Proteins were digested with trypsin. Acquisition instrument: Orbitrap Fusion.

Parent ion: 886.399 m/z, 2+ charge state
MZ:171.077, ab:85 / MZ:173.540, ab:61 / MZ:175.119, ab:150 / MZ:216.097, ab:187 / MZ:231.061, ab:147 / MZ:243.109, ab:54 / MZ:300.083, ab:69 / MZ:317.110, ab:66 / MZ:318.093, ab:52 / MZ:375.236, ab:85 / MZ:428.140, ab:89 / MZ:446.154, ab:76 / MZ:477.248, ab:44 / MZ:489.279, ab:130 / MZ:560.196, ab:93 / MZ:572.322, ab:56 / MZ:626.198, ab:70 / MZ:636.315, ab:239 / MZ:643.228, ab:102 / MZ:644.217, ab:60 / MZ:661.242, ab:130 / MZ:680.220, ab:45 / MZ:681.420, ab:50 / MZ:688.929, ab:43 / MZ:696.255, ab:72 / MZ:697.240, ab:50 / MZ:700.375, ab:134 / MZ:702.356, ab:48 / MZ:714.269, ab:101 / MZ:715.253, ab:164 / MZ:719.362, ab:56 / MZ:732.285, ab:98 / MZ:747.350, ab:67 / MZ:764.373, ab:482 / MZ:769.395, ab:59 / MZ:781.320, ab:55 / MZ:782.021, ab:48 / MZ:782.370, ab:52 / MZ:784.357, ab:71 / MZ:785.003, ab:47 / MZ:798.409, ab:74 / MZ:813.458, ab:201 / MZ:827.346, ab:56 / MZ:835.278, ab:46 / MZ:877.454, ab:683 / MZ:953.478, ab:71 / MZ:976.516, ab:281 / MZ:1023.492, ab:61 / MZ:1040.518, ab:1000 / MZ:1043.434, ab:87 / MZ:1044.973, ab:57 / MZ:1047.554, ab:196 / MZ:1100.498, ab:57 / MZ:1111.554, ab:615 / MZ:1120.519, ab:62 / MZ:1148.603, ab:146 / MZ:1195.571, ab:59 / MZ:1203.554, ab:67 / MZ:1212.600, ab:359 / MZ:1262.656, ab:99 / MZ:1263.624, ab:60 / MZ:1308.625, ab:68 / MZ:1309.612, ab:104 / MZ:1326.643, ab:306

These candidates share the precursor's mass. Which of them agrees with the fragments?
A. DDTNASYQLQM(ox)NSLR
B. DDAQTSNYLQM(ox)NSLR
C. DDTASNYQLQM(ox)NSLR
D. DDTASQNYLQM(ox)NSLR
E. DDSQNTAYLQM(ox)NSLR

Pick E, DDSQNTAYLQM(ox)NSLR. Ion matches (b and y): 9 for A, 9 for B, 7 for C, 9 for D and 16 for E.

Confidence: near certain
Explained peaks: y1 (175.119); int SQ (216.097); b2 (231.061); int QN (243.109); b3-H2O (300.083); b3 (318.093); y3 (375.236); b4-H2O (428.140); b4 (446.154); y4 (489.279); b5 (560.196); y5 (636.315); b6-H2O (643.228); b6-NH3 (644.217); b6 (661.242); y6-CH4SO (700.375); b7-H2O (714.269); b7-NH3 (715.253); b7 (732.285); y6-NH3 (747.350); y6 (764.373); y7-CH4SO (813.458); y7 (877.454); y8-CH4SO (976.516); y8-NH3 (1023.492); y8 (1040.518); y9-CH4SO (1047.554); y9 (1111.554); y10-CH4SO (1148.603); y10-NH3 (1195.571); y10 (1212.600); y11-CH4SO (1262.656); y11-H2O (1308.625); y11-NH3 (1309.612); y11 (1326.643)